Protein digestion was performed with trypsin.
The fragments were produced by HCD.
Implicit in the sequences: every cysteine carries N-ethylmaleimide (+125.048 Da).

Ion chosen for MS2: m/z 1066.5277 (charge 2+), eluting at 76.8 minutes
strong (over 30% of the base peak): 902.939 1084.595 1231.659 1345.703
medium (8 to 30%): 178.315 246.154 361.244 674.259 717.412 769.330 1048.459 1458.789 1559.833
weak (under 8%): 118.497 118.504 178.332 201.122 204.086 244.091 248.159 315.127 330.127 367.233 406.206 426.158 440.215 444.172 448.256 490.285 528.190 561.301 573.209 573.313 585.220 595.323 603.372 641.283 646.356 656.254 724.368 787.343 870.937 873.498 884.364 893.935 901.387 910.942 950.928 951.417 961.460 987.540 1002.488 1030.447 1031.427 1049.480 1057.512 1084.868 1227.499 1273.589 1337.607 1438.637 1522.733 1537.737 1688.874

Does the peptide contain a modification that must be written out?
The answer is no.

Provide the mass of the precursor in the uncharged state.
2131.041 Da. Working: subtract the proton mass 1.00728 from the m/z, then multiply by 2.

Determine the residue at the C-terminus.
K = lysine.

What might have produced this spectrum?
AGDAEETLNFPNGVNLELTK
Est. probability: 99%
Could also be: none close

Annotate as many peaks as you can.
248.159 y2, 361.244 y3, 490.285 y4, 603.372 y5, 717.412 y6, 873.498 y8, 987.540 y9, 1084.595 y10, 1231.659 y11, 1345.703 y12, 1458.789 y13, 1559.833 y14, 1688.874 y15, 1002.488 y18^2+, 244.091 b3, 315.127 b4, 444.172 b5, 573.209 b6, 674.259 b7, 787.343 b8, 901.387 b9, 1048.459 b10, 426.158 b5-H2O, 656.254 b7-H2O, 769.330 b8-H2O, 884.364 b9-NH3, 1030.447 b10-H2O, 1031.427 b10-NH3, 1057.512 p-H2O^2+, 330.127 internal AEE

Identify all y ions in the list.
y2, y3, y4, y5, y6, y8, y9, y10, y11, y12, y13, y14, y15 and y18.

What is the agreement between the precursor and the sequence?
Against the calculated m/z of 1066.5289, the error is -1.2 ppm.